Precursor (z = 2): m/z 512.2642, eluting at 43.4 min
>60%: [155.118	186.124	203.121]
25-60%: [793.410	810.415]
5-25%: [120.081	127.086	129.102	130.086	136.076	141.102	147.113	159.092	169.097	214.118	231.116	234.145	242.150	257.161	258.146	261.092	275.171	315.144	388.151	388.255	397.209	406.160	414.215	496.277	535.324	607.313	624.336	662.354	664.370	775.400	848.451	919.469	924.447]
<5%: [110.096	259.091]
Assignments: 147.113 (y1 +K), 275.171 (y2 +Q), 388.255 (y3 +L), 535.324 (y4 +F), 664.370 (y5 +E), 793.410 (y6 +E), 397.209 (y6 2+), 924.447 (y7 +M), 231.116 (b2 +VM), 129.102 (y1-H2O), 130.086 (y1-NH3), 257.161 (y2-H2O), 258.146 (y2-NH3), 775.400 (y6-H2O), 203.121 (a2), 388.151 (int EEF-H2O), 406.160 (int EEF), 120.081 (F immonium)
Top candidate: VMEEFLQK [99%]
Calculated mass: 1022.5107 Da
Error: +3.1 ppm
Bond coverage: 7 of 7
Neutral mass: 1022.514 Da

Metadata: Sample details: organism: Medusavirus; material: purified virus particles; extract: whole virion proteins, tryptic digest; genome: AP018495. Proteins were subjected to digestion with trypsin. Measured on Q Exactive Plus.